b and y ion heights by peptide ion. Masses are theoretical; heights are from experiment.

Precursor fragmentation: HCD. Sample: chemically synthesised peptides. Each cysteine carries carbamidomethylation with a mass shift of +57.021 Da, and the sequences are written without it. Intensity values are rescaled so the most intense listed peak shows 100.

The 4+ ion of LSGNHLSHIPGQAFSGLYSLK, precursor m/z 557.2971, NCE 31
- mz:147.113 | abundance:8 | ann:y1
- mz:201.123 | abundance:6 | ann:b2
- mz:258.145 | abundance:5 | ann:b3
- mz:260.197 | abundance:8 | ann:y2
- mz:312.192 | abundance:3 | ann:y5++
- mz:347.229 | abundance:21 | ann:y3
- mz:384.219 | abundance:3 | ann:y7++
- mz:414.551 | abundance:5 | ann:b12+++
- mz:423.714 | abundance:16 | ann:b8++
- mz:457.753 | abundance:3 | ann:y8++
- mz:480.257 | abundance:16 | ann:b9++
- mz:509.247 | abundance:8 | ann:b5
- mz:510.292 | abundance:39 | ann:y4
- mz:528.783 | abundance:2 | ann:b10++
- mz:535.619 | abundance:1 | ann:y15+++
- mz:557.294 | abundance:32 | ann:b11++
- mz:557.301 | abundance:32 | ann:y10++
- mz:621.323 | abundance:78 | ann:b12++
- mz:622.331 | abundance:12 | ann:b6
- mz:623.376 | abundance:12 | ann:y5
- mz:634.338 | abundance:9 | ann:y12++
- mz:656.841 | abundance:79 | ann:b13++
- mz:680.398 | abundance:48 | ann:y6
- mz:705.032 | abundance:1 | ann:y20+++
- mz:709.363 | abundance:4 | ann:b7
- mz:730.376 | abundance:7 | ann:b14++
- mz:767.430 | abundance:100 | ann:y7
- mz:802.402 | abundance:5 | ann:b16++
- mz:846.422 | abundance:33 | ann:b8
- mz:914.498 | abundance:20 | ann:y8
- mz:959.506 | abundance:64 | ann:b9
- mz:985.535 | abundance:9 | ann:y9
- mz:1113.580 | abundance:2 | ann:b11

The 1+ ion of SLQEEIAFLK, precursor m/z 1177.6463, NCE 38
- mz:147.113 | abundance:56 | ann:y1
- mz:201.123 | abundance:76 | ann:b2
- mz:260.197 | abundance:61 | ann:y2
- mz:329.182 | abundance:100 | ann:b3
- mz:407.265 | abundance:43 | ann:y3
- mz:458.225 | abundance:93 | ann:b4
- mz:478.302 | abundance:53 | ann:y4
- mz:587.267 | abundance:80 | ann:b5
- mz:591.386 | abundance:18 | ann:y5
- mz:700.351 | abundance:21 | ann:b6

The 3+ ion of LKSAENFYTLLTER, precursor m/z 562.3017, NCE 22
- mz:175.119 | abundance:11 | ann:y1
- mz:242.186 | abundance:8 | ann:b2
- mz:259.650 | abundance:11 | ann:y4++
- mz:304.162 | abundance:8 | ann:y2
- mz:316.192 | abundance:10 | ann:y5++
- mz:366.716 | abundance:16 | ann:y6++
- mz:395.708 | abundance:13 | ann:b7++
- mz:405.209 | abundance:71 | ann:y3
- mz:448.248 | abundance:10 | ann:y7++
- mz:477.240 | abundance:15 | ann:b8++
- mz:518.293 | abundance:100 | ann:y4
- mz:527.764 | abundance:16 | ann:b9++
- mz:584.306 | abundance:17 | ann:b10++
- mz:631.377 | abundance:49 | ann:y5
- mz:640.848 | abundance:9 | ann:b11++
- mz:643.341 | abundance:16 | ann:b6
- mz:722.359 | abundance:9 | ann:y12++
- mz:732.425 | abundance:77 | ann:y6
- mz:790.409 | abundance:38 | ann:b7
- mz:895.488 | abundance:14 | ann:y7
- mz:953.473 | abundance:18 | ann:b8
- mz:1054.520 | abundance:13 | ann:b9
- mz:1167.604 | abundance:10 | ann:b10